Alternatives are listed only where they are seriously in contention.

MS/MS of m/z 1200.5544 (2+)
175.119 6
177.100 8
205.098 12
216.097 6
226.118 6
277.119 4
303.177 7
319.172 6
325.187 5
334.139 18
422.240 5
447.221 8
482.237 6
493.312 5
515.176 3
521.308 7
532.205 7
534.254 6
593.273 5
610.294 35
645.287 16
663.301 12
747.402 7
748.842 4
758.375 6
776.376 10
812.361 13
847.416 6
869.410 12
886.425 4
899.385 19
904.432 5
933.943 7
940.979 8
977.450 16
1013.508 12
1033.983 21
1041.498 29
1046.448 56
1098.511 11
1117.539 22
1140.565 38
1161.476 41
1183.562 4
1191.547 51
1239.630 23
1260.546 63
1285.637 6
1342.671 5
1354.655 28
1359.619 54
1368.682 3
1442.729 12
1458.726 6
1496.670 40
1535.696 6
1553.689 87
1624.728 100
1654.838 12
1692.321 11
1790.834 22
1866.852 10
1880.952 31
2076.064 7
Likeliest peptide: GFELSEIAGHVVDFSSDQYGSR, probability 0.99
Monoisotopic mass: 2399.1030 Da
Error: -3.6 ppm
Intensity explained: 84%
Bond coverage: 18 of 21
Measured neutral mass: 2399.094 Da
Stretches of unproven order: G1-F2, S16-D17, G20-S21
Labelled peaks:
175.119 6 y1
177.100 8 a2
205.098 12 b2
216.097 6 n/a
226.118 6 n/a
277.119 4 internal FE
303.177 7 n/a
319.172 6 y3
325.187 5 n/a
334.139 18 b3
422.240 5 n/a
447.221 8 b4
482.237 6 y4
493.312 5 n/a
515.176 3 n/a
521.308 7 n/a
532.205 7 n/a
534.254 6 b5
593.273 5 y5-17
610.294 35 y5
645.287 16 b6-18
663.301 12 b6
747.402 7 n/a
748.842 4 y13^2+
758.375 6 b7-18
776.376 10 b7
812.361 13 y7
847.416 6 b8
869.410 12 y16^2+
886.425 4 b9-18
899.385 19 y8
904.432 5 b9
933.943 7 y17^2+
940.979 8 n/a
977.450 16 y18^2+
1013.508 12 a10
1033.983 21 y19^2+
1041.498 29 b10
1046.448 56 y9
1098.511 11 y20^2+
1117.539 22 n/a
1140.565 38 b11
1161.476 41 y10
1183.562 4 n/a
1191.547 51 parent-18^2+
1239.630 23 b12
1260.546 63 y11
1285.637 6 n/a
1342.671 5 n/a
1354.655 28 b13
1359.619 54 y12
1368.682 3 n/a
1442.729 12 n/a
1458.726 6 n/a
1496.670 40 y13
1535.696 6 y14-18
1553.689 87 y14
1624.728 100 y15
1654.838 12 n/a
1692.321 11 n/a
1790.834 22 b17
1866.852 10 y17
1880.952 31 n/a
2076.064 7 n/a
Another precursor seems to contribute: VPQPVPEPVVLEPPQMFVDQR/2 at m/z 1201.13, with y2 at 303.177; b3 at 325.187; b4 at 422.240; b5 at 521.308; b7 at 747.402; y9 at 1117.539; y16 at 1880.952

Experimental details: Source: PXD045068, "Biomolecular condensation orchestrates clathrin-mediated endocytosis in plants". Sampled organism(s): Arabidopsis thaliana. Experimental condition: strain: PSB-D; material: cell suspension culture. Proteolytic enzyme: trypsin. Instrument | Q Exactive.